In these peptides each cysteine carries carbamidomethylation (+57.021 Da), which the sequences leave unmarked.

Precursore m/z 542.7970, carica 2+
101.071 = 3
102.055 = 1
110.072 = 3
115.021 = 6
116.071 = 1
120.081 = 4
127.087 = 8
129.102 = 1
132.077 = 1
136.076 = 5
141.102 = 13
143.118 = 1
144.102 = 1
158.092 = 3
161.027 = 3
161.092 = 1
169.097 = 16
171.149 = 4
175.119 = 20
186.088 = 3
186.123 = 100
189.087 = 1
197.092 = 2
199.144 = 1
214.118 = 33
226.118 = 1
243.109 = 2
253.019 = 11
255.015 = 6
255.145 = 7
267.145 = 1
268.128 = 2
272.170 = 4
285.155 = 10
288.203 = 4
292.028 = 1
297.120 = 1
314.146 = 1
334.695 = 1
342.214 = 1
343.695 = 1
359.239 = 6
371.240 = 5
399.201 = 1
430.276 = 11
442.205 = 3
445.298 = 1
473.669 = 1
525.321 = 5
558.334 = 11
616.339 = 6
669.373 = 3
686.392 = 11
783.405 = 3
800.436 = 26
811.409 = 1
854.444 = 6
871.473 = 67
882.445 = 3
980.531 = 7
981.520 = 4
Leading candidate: NVANQQAALR
P(correct): 99%
Chemical formula: C44H77N17O15; Intensity explained: 70%; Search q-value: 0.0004; Precursor neutral mass: 1083.579 Da; Order not fixed by the main ion series: N1-V2
Assigned peaks: 175.119 -> y1 | 288.203 -> y2 | 359.239 -> y3 | 430.276 -> y4 | 558.334 -> y5 | 686.392 -> y6 | 800.436 -> y7 | 871.473 -> y8 | 214.118 -> b2 | 285.155 -> b3 | 399.201 -> b4 | 158.092 -> y1-NH3 | 342.214 -> y3-NH3 | 669.373 -> y6-NH3 | 783.405 -> y7-NH3 | 854.444 -> y8-NH3 | 197.092 -> b2-NH3 | 267.145 -> b3-H2O | 268.128 -> b3-NH3 | 186.123 -> a2 | 186.088 -> int(AN) | 243.109 -> int(NQ) | 314.146 -> int(ANQ) | 442.205 -> int(ANQQ) | 101.071 -> Q immonium

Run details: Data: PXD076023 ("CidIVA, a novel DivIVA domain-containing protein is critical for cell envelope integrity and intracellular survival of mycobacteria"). Sample details: organism: Mycobacterium smegmatis; material: cell lysate immunoprecipitate; treatment: anti-FLAG pull-down; time: 12 h growth. Protease for the digest: trypsin. Spectra were recorded on orbitrap using HCD fragmentation.